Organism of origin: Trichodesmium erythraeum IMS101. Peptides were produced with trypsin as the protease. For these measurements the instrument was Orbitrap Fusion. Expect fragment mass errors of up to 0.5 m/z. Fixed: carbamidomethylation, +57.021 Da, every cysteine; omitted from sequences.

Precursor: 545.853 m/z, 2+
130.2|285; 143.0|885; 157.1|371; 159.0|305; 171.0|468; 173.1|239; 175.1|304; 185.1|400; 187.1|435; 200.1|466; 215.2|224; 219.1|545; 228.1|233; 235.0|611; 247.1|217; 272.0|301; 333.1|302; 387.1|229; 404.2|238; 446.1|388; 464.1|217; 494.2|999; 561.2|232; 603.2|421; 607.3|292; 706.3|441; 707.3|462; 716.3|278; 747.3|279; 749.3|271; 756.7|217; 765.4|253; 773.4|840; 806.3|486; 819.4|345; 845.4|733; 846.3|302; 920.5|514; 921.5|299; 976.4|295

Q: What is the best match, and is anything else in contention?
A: AVTLVLPHLK (very high)

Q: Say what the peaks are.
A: 143.0 (a2), 171.0 (b2), 272.0 (b3), 494.2 (y4), 607.3 (y5), 706.3 (y6), 819.4 (y7), 920.5 (y8), 921.5 (y8 M+1)

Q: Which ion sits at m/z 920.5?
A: The peak at m/z 920.5 comes from y8, that is, the last 8 residues (TLVLPHLK), charge 1+.

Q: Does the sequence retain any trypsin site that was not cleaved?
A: No missed cleavages.

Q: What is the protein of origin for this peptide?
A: Glyceraldehyde-3-phosphate dehydrogenase (Tery_2881, Q110M1), residues 219 to 228.

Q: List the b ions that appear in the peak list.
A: b2 and b3.